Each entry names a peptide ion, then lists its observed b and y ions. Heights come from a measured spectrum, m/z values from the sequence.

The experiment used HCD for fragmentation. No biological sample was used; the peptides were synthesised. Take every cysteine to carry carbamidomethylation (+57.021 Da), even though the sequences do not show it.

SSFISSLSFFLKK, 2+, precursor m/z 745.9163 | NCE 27
• (147.113 8) "y_1"
• (175.071 5) "b_2"
• (275.208 10) "y_2"
• (322.140 54) "b_3"
• (388.292 6) "y_3"
• (435.224 15) "b_4"
• (522.256 6) "b_5"
• (528.808 6) "y_9(2+)"
• (535.360 6) "y_4"
• (585.350 17) "y_10(2+)"
• (609.288 1) "b_6"
• (658.884 37) "y_11(2+)"
• (682.429 7) "y_5"
• (702.400 9) "y_12(2+)"
• (769.461 23) "y_6"
• (882.545 13) "y_7"
• (969.577 30) "y_8"
• (1056.609 100) "y_9"
• (1103.541 2) "b_10"
• (1169.693 24) "y_10"
• (1216.625 1) "b_11"
• (1316.761 4) "y_11"

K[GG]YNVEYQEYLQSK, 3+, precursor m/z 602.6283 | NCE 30
• (136.074 100) "imm(Y)"
• (147.113 18) "y_1"
• (234.145 18) "y_2"
• (362.203 19) "y_3"
• (406.208 10) "b_2"
• (475.287 22) "y_4"
• (520.251 16) "b_3"
• (619.320 36) "b_4"
• (638.351 33) "y_5"
• (748.362 63) "b_5"
• (767.393 45) "y_6"
• (895.452 18) "y_7"
• (911.426 15) "b_6"
• (1058.515 13) "y_8"

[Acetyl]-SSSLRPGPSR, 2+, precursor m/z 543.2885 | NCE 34
• (175.119 28) "y_1"
• (217.082 1) "b_2"
• (257.143 4) "y_5(2+)"
• (304.114 11) "b_3"
• (335.193 2) "y_6(2+)"
• (359.204 2) "y_3"
• (391.735 6) "y_7(2+)"
• (416.225 5) "y_4"
• (435.251 6) "y_8(2+)"
• (478.767 5) "y_9(2+)"
• (513.278 100) "y_5"
• (573.299 35) "b_5"
• (670.352 1) "b_6"
• (727.373 6) "b_7"
• (911.458 14) "b_9"

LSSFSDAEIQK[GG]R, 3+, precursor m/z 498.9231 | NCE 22
• (175.119 4) "y_1"
• (201.123 26) "b_2"
• (273.161 2) "y_3(2+)"
• (329.703 8) "y_4(2+)"
• (394.225 1) "y_5(2+)"
• (417.257 12) "y_2"
• (429.743 5) "y_6(2+)"
• (487.257 13) "y_7(2+)"
• (522.256 2) "b_5"
• (530.773 17) "y_8(2+)"
• (545.315 31) "y_3"
• (604.307 15) "y_9(2+)"
• (637.283 4) "b_6"
• (647.823 100) "y_10(2+)"
• (658.399 16) "y_4"
• (691.339 81) "y_11(2+)"
• (708.320 3) "b_7"
• (787.442 8) "y_5"
• (837.362 8) "b_8"
• (858.479 5) "y_6"
• (973.506 3) "y_7"
• (1060.538 5) "y_8"